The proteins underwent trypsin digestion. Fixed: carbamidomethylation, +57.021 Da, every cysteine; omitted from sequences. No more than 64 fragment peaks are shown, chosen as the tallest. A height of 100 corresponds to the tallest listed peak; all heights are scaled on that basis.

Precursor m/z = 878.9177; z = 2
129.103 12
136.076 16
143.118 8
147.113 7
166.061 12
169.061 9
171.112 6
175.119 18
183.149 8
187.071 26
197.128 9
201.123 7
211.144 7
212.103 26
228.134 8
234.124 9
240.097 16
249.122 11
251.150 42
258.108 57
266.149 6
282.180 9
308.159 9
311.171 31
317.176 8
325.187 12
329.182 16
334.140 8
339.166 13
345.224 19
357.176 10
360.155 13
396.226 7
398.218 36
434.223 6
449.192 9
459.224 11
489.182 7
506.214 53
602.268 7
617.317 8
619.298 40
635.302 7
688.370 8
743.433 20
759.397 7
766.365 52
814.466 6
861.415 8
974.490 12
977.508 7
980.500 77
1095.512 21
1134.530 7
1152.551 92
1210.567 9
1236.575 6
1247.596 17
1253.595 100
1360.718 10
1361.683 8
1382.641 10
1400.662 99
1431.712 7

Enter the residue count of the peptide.
A total of 17 residues.

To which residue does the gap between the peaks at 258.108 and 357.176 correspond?
The gap is 99.068, which matches valine (V), residue mass 99.068.

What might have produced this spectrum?
1) EGAVFTGDTLFLGGCGR, firm

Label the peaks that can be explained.
143.118 -> int(AV-CO), 169.061 -> b2-H2O, 171.112 -> int(AV), 175.119 -> y1, 187.071 -> b2, 228.134 -> int(GAV), 240.097 -> b3-H2O, 249.122 -> int(FT), 258.108 -> b3, 329.182 -> a4, 339.166 -> b4-H2O, 357.176 -> b4, 449.192 -> y4, 489.182 -> y5-NH3, 506.214 -> y5, 602.268 -> y6-NH3, 619.298 -> y6, 766.365 -> y7, 980.500 -> y9, 1134.530 -> y11-H2O, 1152.551 -> y11, 1236.575 -> y12-NH3, 1253.595 -> y12, 1382.641 -> y13-H2O, 1400.662 -> y13